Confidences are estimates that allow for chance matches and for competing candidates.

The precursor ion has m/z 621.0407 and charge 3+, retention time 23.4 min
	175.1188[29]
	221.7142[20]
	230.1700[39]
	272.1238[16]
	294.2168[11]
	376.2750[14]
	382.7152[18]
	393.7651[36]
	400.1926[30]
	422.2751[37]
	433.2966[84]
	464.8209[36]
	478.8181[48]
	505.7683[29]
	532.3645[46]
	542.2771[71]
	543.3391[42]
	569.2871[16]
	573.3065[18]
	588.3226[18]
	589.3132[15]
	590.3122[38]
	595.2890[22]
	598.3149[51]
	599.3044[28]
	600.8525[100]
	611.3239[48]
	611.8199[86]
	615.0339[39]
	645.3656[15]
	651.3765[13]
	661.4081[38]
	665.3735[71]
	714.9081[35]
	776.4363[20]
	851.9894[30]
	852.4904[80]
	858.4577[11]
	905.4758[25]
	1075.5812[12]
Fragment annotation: 376.2750 (y1) | 433.2966 (y2) | 532.3645 (y3) | 661.4081 (y4) | 776.4363 (y5) | 905.4758 (y6) | 1075.5812 (y8) | 294.2168 (b1^2) | 393.7651 (b3^2) | 422.2751 (b4^2) | 478.8181 (b5^2) | 543.3391 (b6^2) | 600.8525 (b7^2) | 665.3735 (b8^2) | 714.9081 (b9^2) | 615.0339 (precursor-H2O^3) | 230.1700 (tag ion)
Matches:
1. (tmt)-K(tmt)AQGIEDEVGK(tmt) (prob. 99%)
Explained intensity: 49%
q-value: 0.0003
From protein: Carboxymuconolactone decarboxylase (DQK91_16445, A0A6P1ZD54)
Species: Oceanidesulfovibrio marinus
Precursor neutral mass: 1860.100 Da

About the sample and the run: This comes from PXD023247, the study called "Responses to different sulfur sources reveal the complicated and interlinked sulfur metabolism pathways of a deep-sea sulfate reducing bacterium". Origin (species): Oceanidesulfovibrio marinus. Sample conditions: run type: fraction series; strain: CS1; material: cells. Digestion: trypsin. The mass spectrometer used was Q Exactive Plus, with HCD as the fragmentation method.